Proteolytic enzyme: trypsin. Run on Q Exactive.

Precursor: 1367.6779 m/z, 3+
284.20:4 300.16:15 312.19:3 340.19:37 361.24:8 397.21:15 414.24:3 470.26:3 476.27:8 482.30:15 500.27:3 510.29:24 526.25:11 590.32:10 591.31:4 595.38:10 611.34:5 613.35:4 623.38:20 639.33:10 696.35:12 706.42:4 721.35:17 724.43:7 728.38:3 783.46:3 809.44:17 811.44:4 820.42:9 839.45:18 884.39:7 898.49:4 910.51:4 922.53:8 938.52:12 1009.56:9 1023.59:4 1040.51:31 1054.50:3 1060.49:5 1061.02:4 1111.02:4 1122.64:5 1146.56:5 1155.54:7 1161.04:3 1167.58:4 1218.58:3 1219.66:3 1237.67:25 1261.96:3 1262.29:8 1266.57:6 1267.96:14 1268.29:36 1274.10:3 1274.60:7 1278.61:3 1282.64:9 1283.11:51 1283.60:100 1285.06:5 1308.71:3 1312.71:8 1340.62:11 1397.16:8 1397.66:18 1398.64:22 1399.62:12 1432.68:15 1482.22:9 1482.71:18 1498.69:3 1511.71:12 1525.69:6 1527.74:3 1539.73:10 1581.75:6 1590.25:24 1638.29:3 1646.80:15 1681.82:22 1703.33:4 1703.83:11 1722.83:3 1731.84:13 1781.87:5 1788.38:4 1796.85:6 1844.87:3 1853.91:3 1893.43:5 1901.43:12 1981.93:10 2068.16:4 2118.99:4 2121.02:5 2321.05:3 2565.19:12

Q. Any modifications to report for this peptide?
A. No.

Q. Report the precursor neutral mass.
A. 4100.012 Da, the result of (m/z minus 1.00728) times 3.

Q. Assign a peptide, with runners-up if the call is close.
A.
#1 DAIPELGLLTDVALDPFTTHGQDGIIDQDGYVMNDITK (0.99)

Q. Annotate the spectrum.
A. 361.24 = y(3), 476.27 = y(4), 590.32 = y(5), 721.35 = y(6), 820.42 = y(7), 1040.51 = y(9), 1155.54 = y(10), 1283.60 = y(11), 1398.64 = y(12), 1511.71 = y(13), 1681.82 = y(15), 1796.85 = y(16), 1981.93 = y(18), 2118.99 = y(19), 2321.05 = y(21), 1161.04 = y(21) 2+, 2565.19 = y(23), 1283.11 = y(23) 2+, 1340.62 = y(24) 2+, 1397.16 = y(25) 2+, 1432.68 = y(26) 2+, 1482.22 = y(27) 2+, 1539.73 = y(28) 2+, 1590.25 = y(29) 2+, 1646.80 = y(30) 2+, 1703.33 = y(31) 2+, 1731.84 = y(32) 2+, 1788.38 = y(33) 2+, 1901.43 = y(35) 2+, 1267.96 = y(35) 3+, 300.16 = b(3), 397.21 = b(4), 526.25 = b(5), 639.33 = b(6), 696.35 = b(7), 809.44 = b(8), 922.53 = b(9), 1237.67 = b(12), 1308.71 = b(13), 1266.57 = y(11)-NH3, 1274.10 = y(23)-H2O 2+, 1274.60 = y(23)-NH3 2+, 1581.75 = y(29)-NH3 2+, 1638.29 = y(30)-NH3 2+, 1722.83 = y(32)-H2O 2+, 1219.66 = b(12)-H2O, 611.34 = a(6), 284.20 = internal-LGL, 340.19 = internal-IPE, 470.26 = internal-IIDQ, 510.29 = internal-PELGL, 623.38 = internal-PELGLL, 591.31 = y(5) isotope, 1268.29 = y(35) 3+ isotope, 1397.66 = y(25) 2+ isotope, 1399.62 = y(12) isotope, 1482.71 = y(27) 2+ isotope, 1703.83 = y(31) 2+ isotope